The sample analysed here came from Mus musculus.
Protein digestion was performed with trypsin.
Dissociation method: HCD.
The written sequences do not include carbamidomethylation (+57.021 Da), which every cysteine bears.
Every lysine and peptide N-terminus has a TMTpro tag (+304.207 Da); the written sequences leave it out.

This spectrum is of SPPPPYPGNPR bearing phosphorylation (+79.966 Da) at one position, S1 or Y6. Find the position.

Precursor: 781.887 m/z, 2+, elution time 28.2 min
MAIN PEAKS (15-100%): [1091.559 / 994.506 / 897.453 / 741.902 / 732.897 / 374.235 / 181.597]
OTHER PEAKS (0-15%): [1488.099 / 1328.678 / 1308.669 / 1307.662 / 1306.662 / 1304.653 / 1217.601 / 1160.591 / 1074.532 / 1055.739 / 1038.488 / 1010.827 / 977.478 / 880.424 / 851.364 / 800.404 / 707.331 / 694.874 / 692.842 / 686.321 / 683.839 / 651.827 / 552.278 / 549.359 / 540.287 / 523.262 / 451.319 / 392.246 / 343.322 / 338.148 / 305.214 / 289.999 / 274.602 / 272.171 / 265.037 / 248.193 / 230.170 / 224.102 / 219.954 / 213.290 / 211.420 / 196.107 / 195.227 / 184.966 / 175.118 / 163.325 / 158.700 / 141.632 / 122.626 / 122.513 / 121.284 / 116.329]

The ions y8 at 897.453, y9 at 994.506 and y10 at 1091.559 fit S1 and not Y6. The modification resides on S1; written in full, S(+79.97)PPPPYPGNPR.

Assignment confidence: 99%
Fragment annotation:
ion	m/z
y1	175.118
y2	272.171
whole tag	305.214
y5-17	523.262
y5	540.287
PPPPY internal	552.278
y6-17	686.321
parent-98^2	732.897
y7	800.404
y8-17	880.424
y8	897.453
y9-17	977.478
y9	994.506
y10-17	1074.532
y10	1091.559